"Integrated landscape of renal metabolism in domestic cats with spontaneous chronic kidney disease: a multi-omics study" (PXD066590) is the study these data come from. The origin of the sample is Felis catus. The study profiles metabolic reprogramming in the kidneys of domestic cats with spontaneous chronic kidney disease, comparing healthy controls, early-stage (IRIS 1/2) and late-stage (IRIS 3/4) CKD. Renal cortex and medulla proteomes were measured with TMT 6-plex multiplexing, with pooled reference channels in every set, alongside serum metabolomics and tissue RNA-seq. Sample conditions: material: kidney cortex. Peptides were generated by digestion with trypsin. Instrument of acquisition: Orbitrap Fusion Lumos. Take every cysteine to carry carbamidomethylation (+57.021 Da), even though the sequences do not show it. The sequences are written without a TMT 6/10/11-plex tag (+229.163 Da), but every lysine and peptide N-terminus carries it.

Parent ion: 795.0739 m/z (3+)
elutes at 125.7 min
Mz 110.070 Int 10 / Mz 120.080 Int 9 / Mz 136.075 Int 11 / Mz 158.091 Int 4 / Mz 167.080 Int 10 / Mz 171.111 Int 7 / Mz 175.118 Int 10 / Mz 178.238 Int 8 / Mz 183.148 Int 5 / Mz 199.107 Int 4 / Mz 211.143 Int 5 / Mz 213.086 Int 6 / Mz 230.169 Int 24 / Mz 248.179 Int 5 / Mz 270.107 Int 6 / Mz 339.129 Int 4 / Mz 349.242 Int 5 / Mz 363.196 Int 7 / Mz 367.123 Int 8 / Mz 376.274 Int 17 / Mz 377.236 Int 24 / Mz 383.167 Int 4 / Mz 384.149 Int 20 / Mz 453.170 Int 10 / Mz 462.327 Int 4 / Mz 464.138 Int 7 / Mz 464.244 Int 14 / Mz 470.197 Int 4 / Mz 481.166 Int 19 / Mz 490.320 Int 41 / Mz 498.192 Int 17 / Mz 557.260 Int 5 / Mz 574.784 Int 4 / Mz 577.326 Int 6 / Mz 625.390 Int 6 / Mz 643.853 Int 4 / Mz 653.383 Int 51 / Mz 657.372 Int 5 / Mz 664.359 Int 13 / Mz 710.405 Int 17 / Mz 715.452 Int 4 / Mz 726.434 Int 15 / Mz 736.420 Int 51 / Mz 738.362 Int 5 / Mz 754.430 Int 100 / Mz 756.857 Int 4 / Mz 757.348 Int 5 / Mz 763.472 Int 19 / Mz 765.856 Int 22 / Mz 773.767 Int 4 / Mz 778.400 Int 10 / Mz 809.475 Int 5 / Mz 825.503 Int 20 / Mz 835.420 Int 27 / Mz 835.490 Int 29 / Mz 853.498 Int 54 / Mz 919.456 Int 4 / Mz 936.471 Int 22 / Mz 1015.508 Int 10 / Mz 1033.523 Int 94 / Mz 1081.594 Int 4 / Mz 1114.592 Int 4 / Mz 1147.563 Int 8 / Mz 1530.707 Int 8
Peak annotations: 175.12 is y1 | 363.20 is y3 | 464.24 is y4 | 577.33 is y5 | 664.36 is y6 | 778.40 is y7 | 835.42 is y8 | 936.47 is y9 | 1033.52 is y10 | 1147.56 is y11 | 1530.71 is y15 | 765.86 is y15^2 | 377.24 is b1 | 490.32 is b2 | 653.38 is b3 | 754.43 is b4 | 853.50 is b5 | 158.09 is y1-NH3 | 1015.51 is y10-H2O | 756.86 is y15-H2O^2 | 757.35 is y15-NH3^2 | 736.42 is b4-H2O | 835.49 is b5-H2O | 349.24 is a1 | 462.33 is a2 | 625.39 is a3 | 726.43 is a4 | 825.50 is a5 | 171.11 is int. PT-CO | 199.11 is int. PT | 213.09 is int. PN[Deamidated] | 270.11 is int. PN[Deamidated]G | 383.17 is int. GNNP | 384.15 is int. PN[Deamidated]GN | 498.19 is int. PN[Deamidated]GNN | 120.08 is immonium F | 136.08 is immonium Y | 230.17 is whole tag
Sequences that fit:
1. FLYTVPN[Deamidated]GNNPTGNSLTTSR [0.30]
2. FLYTVPNGN[Deamidated]NPTGNSLTTSR [0.05]
The doubt is over which residue is modified.